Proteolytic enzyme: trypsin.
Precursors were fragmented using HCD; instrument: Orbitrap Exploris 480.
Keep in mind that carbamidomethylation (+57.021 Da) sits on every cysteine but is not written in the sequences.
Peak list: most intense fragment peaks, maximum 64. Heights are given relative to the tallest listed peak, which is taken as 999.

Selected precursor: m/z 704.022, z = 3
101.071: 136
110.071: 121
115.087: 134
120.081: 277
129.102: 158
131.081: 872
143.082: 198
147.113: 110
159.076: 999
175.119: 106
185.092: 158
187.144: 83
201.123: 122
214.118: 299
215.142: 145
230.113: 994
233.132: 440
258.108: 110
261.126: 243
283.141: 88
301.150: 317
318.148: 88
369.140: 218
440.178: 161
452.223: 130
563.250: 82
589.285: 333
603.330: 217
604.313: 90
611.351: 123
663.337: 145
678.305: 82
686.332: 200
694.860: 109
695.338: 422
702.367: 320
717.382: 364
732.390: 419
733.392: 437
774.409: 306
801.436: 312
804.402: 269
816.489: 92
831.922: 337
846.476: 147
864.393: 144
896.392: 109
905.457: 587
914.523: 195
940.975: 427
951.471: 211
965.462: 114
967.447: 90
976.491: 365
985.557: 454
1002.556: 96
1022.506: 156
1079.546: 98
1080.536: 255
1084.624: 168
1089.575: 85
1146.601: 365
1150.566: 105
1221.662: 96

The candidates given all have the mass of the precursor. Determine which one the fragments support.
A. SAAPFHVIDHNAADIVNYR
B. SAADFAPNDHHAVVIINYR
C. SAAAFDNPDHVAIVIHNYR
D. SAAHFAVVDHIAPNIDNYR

Answer C: SAAAFDNPDHVAIVIHNYR.

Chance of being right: 99%
Fragment ions:
175.119: y1
452.223: y3
589.285: y4
702.367: y5
801.436: y6
914.523: y7
985.557: y8
1084.624: y9
611.351: y10^2
717.382: y12^2
774.409: y13^2
831.922: y14^2
905.457: y15^2
940.975: y16^2
976.491: y17^2
159.076: b2
230.113: b3
301.150: b4
563.250: b6
283.141: b4-H2O
131.081: a2
115.087: int AA-CO
143.082: int AA
214.118: int AAA
110.071: imm H
120.081: imm F